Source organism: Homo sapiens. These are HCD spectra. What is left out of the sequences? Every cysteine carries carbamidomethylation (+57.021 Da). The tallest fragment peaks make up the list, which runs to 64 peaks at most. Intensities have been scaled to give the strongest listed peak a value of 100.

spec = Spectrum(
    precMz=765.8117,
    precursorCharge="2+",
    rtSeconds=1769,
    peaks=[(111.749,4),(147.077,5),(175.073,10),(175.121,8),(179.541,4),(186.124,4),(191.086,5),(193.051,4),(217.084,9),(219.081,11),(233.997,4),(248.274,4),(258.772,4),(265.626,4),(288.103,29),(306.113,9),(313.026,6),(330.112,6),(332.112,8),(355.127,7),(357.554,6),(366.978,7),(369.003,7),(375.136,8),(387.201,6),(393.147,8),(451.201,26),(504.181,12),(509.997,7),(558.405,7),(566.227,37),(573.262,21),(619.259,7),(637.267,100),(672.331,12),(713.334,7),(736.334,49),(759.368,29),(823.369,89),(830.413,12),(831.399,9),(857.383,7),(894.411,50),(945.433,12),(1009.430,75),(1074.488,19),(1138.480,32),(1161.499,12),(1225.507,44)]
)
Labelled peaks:
y1	175.121
y3	451.201
y4	566.227
y5	637.267
y6	736.334
y7	823.369
y8	894.411
y9	1009.430
y10	1138.480
y11	1225.507
b2	175.073
b3	306.113
b4	393.147
y3-CH4SO	387.201
y5-H2O	619.259
y7-CH4SO	759.368
y9-CH4SO	945.433
b3-H2O	288.103
b4-H2O	375.136
b5-H2O	504.181
a2	147.077
int SM-CO	191.086
int SE	217.084
int SM	219.081
int SED	332.112
Putative IDs:
1. SSMSEDASVADM[Oxidation]ER, high, 99%
Formula: C57H95N17O28S2
Monoisotopic mass: 1529.5974 Da
Intensity explained: 79%
Measured neutral mass: 1529.609 Da